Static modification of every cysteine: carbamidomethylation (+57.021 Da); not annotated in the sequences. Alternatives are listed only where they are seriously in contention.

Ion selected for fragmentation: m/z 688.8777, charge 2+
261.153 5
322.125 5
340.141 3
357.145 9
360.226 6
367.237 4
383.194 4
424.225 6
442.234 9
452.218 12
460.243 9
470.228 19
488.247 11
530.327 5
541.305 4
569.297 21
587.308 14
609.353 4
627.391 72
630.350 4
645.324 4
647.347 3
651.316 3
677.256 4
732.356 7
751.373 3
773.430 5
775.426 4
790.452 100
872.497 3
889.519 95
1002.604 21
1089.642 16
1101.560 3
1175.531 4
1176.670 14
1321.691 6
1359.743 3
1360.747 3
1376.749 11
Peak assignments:
- y3 +VNK, 360.226
- y5 +AV, 530.327
- y6 +P, 627.391
- y7 +Y, 790.452
- y8 +V, 889.519
- y9 +I, 1002.604
- y10 +S, 1089.642
- y11 +S, 1176.670
- b6, 587.308
- y7-17, 773.430
- y8-17, 872.497
- b4-18, 357.145
- b5-18, 470.228
- b6-18, 569.297
- b7-18, 732.356
- p, 1376.749
- PAVV internal, 367.237
Putative peptide: EASSIVYPAVVNK (99%)
Modified residues: none | Matched intensity: 79% | Bond coverage: 8 of 12 | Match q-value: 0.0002 | Order taken from the database: E1-A2, A9-V10, V11-K13

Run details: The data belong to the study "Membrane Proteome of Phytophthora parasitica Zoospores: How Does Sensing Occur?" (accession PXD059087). The material is from Phytophthora nicotianae. The sample: material: zoospore flagella membrane fraction; time: zoospore stage; medium: V8 liquid medium, then 2% water agar for 7 days, zoospores released in water; extract: membrane-enriched (Mem-PER), SDS-PAGE gel band in-gel tryptic digest. Protease used: trypsin. Mass spectrometer used: timsTOF Pro.